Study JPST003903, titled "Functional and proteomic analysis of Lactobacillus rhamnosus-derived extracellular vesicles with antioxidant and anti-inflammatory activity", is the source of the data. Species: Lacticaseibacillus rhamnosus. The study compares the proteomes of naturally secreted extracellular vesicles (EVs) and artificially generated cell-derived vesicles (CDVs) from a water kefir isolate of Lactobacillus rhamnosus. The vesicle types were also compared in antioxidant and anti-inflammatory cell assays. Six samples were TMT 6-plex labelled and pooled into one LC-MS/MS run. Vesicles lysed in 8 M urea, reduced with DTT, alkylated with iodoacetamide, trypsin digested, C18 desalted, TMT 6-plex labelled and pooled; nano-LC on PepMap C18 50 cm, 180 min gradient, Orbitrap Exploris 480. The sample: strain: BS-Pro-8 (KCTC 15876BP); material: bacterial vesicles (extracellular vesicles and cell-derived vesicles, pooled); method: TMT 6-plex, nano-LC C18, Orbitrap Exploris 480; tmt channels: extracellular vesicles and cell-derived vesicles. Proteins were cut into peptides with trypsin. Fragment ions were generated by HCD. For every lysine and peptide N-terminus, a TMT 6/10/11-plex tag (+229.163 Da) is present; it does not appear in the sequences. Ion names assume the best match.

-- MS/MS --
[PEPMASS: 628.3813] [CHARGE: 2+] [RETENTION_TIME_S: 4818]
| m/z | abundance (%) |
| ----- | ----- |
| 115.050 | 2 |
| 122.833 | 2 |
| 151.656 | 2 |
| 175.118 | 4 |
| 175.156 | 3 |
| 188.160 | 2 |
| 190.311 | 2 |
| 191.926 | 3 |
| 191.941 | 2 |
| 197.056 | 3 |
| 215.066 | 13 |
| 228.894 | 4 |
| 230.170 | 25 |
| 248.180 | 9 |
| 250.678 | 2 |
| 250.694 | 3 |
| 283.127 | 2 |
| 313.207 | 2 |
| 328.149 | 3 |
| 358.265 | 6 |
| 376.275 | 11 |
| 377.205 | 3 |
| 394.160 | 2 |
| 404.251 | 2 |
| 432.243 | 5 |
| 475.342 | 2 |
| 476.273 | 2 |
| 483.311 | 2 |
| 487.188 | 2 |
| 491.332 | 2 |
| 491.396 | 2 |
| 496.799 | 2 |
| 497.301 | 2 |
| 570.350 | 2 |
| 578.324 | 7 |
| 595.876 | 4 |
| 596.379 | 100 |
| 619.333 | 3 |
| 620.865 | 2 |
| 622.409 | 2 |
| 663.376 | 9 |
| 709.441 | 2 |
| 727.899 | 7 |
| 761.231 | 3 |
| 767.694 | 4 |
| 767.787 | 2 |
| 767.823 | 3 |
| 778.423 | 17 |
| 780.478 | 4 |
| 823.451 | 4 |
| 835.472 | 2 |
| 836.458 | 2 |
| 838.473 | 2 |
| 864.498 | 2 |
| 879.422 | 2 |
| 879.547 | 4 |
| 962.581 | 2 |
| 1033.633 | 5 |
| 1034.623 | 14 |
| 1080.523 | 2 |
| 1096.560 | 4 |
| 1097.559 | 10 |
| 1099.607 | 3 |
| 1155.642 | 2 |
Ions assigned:
ion	m/z
y1+	376.275
y2+	475.342
y3+	622.409
y4+	709.441
y5+	780.478
y6+	879.547
b1+	377.205
b2+	476.273
y1-H2O+	358.265
b3-CH4SO+	483.311
prec-CH4SO++	596.379
intact tag	230.170
Likeliest peptide: M(ox)VASFVK [90%]
PTMs: oxidation on M1
Chemical formula: C52[13C]8H100N10[15N]2O14S
Intensity explained: 45%
Cleavages seen: 6 of 6
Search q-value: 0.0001
Order not fixed by the main ion series: none